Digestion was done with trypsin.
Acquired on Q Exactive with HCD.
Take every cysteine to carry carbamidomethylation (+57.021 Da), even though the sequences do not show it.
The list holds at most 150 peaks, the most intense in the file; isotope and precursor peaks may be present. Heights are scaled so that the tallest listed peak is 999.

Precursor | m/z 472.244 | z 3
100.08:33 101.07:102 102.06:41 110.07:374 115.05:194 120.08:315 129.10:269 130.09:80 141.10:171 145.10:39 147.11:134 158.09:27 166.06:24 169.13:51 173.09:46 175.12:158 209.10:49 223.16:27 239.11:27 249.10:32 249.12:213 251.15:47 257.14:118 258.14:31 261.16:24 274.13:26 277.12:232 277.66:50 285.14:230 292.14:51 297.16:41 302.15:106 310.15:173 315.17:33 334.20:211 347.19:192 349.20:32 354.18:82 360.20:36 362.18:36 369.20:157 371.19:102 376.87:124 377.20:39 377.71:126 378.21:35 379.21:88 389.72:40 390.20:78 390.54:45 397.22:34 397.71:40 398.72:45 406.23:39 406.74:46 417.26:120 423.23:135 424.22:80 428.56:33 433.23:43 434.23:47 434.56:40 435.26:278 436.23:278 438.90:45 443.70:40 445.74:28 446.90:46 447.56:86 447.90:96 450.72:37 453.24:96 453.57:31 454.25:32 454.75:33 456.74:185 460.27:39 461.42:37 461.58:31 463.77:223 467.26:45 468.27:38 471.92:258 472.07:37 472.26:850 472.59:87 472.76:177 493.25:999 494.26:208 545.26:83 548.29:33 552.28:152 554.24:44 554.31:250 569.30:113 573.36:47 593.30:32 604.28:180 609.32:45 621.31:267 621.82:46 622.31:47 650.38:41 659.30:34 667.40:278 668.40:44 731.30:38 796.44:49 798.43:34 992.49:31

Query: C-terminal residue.
Arginine (R)

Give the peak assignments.
y1 +R (175.12), y3 +GF (379.21), y4 +G (436.23), y5 +G (493.25), y6 +Q (621.31), y8 +EK(+114.04) (992.49), b2 +AT (173.09), b3 +H (310.15), b4 +L (423.23), b5 +E (552.28), b6^2 +K(+114.04) (397.71), y1-NH3 (158.09), y3-NH3 (362.18), y6-NH3 (604.28), b3-H2O (292.14), a2 (145.10), imm. Q (101.07), imm. E (102.06), imm. H (110.07), imm. F (120.08), y5+i (494.26), y6+i (622.31)

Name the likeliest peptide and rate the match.
ATHLEK(+114.04)QGGGFR
Posterior probability: 99%